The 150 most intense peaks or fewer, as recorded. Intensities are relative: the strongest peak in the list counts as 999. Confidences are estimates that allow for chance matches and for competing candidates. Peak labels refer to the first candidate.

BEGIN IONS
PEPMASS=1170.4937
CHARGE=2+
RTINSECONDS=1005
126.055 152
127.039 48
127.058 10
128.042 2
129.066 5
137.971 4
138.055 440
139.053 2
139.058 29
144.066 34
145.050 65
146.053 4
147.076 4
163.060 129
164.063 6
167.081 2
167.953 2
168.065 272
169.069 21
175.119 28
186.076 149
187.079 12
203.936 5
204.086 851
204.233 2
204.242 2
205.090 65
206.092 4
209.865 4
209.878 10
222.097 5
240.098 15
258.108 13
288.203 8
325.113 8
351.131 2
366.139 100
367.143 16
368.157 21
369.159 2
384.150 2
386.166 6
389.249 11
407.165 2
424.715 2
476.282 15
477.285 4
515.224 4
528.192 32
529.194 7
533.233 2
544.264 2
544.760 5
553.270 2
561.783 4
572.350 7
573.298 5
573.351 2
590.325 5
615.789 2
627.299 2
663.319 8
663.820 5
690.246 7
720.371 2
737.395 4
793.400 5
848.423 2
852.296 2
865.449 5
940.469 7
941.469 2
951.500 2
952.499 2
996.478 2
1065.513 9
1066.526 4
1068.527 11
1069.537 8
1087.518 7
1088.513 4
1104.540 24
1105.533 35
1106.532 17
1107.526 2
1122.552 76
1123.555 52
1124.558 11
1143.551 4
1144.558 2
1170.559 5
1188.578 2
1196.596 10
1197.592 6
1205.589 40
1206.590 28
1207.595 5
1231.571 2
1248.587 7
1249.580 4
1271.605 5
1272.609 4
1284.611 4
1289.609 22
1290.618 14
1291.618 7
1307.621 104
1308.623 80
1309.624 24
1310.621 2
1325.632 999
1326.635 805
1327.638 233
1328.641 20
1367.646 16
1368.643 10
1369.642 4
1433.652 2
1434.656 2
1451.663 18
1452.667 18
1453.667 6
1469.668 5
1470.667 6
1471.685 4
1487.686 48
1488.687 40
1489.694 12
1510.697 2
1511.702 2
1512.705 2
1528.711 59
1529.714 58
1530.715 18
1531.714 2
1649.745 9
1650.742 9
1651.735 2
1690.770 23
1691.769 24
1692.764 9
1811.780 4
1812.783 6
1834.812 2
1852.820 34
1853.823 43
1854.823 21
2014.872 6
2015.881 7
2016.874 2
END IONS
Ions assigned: 138.055 HexNAc fragment oxonium; 139.058 HexNAc fragment oxonium 13C; 144.066 HexNAc fragment oxonium; 168.065 HexNAc-2H2O oxonium; 169.069 HexNAc-2H2O oxonium 13C; 175.119 y1; 186.076 HexNAc-H2O oxonium; 187.079 HexNAc-H2O oxonium 13C; 204.086 HexNAc oxonium; 205.090 HexNAc oxonium 13C; 206.092 HexNAc oxonium 13C2; 240.098 b2-H2O; 258.108 b2; 366.139 HexHexNAc oxonium; 367.143 HexHexNAc oxonium 13C; 368.157 b3-H2O; 369.159 b3-H2O 13C; 389.249 y3; 476.282 y4; 477.285 y4 13C; 528.192 Hex2HexNAc oxonium; 529.194 Hex2HexNAc oxonium 13C; 1122.552 Y0; 1123.555 Y0 13C; 1124.558 Y0 13C2; 1325.632 Y1; 1326.635 Y1 13C; 1327.638 Y1 13C2; 1328.641 Y1 13C3; 1528.711 Y2; 1529.714 Y2 13C; 1530.715 Y2 13C2; 1531.714 Y2 13C3; 1690.770 Y3; 1691.769 Y3 13C; 1692.764 Y3 13C2; 1852.820 Y4; 1853.823 Y4 13C; 1854.823 Y4 13C2
Candidates:
#1 EQQFN[+1216.4229]STIR with an M+1 precursor [0.90]
Precursor neutral mass: 2338.973 Da (M+1 peak)
Order taken from the database: E1-Q2, Q3-N5, T7-I8

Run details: Organisms in this study: Caenorhabditis elegans and Homo sapiens. Recorded for this sample: strain: HEK293; material: cells; extract: anti-HA immunoprecipitate; method: Q Exactive HF, HCD. The protease used was trypsin. The data were collected using HCD fragmentation.